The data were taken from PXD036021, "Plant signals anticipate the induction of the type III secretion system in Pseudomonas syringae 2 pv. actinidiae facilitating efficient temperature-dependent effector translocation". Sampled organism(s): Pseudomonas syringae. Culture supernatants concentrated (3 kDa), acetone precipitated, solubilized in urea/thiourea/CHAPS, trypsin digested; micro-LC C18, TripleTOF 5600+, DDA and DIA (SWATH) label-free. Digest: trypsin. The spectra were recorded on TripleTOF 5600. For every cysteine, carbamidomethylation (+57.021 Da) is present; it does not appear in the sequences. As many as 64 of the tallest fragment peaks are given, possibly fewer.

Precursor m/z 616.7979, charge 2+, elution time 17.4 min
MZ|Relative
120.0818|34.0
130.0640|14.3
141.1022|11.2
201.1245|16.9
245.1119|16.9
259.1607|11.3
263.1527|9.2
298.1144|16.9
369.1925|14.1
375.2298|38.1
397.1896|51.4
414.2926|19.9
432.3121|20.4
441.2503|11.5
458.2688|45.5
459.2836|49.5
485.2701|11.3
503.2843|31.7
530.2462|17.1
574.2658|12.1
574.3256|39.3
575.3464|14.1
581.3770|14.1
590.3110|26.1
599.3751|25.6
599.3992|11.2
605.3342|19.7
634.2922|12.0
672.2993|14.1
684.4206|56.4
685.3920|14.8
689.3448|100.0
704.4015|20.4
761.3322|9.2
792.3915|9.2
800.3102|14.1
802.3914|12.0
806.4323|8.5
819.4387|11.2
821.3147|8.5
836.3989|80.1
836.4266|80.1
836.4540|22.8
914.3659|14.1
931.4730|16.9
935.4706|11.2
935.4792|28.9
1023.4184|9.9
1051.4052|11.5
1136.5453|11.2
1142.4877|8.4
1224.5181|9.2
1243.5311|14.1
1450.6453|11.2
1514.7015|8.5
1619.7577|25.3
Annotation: y(6) at 689.3448; y(7) at 836.4266; b(3) at 397.1896; y(5) at 574.3256; y(3) at 375.2298; imm(F) at 120.0818; y(4) at 503.2843; y(8) at 935.4792; y(2)-17 at 245.1119; b(2) at 298.1144; a(3) at 369.1925; y(4)-18 at 485.2701
Sequence: (-17.03)-QWVFDAQLDK, probability 99%
Precursor mass error: -4.9 ppm
Matched intensity: 37%